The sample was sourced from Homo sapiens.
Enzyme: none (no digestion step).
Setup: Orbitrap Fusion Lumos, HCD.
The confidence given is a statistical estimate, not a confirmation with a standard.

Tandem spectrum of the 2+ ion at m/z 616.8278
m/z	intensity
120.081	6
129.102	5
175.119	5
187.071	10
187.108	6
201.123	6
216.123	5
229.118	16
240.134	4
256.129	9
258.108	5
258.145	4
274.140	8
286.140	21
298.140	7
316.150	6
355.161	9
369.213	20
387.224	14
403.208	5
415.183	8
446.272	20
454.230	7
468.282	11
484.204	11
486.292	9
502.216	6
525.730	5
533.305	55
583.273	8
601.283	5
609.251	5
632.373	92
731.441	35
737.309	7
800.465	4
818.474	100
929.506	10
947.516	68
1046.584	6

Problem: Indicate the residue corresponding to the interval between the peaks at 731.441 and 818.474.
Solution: The match is serine (S): gap 87.033, residue mass 87.032.

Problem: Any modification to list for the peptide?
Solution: No reportable modification.

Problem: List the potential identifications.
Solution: ADVESVVSGTLR
Match confidence: 99%

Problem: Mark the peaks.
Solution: {"175.119": "y1", "187.071": "b2", "187.108": "internal SV", "201.123": "internal VE-CO", "229.118": "internal VE", "258.145": "a3", "286.140": "b3", "298.140": "internal VES-H2O", "316.150": "internal VES", "415.183": "b4", "446.272": "y4", "484.204": "b5-H2O", "502.216": "b5", "533.305": "y5", "583.273": "b6-H2O", "601.283": "b6", "632.373": "y6", "731.441": "y7", "800.465": "y8-H2O", "818.474": "y8", "929.506": "y9-H2O", "947.516": "y9", "1046.584": "y10"}

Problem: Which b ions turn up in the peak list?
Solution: b2, b3, b4, b5 and b6.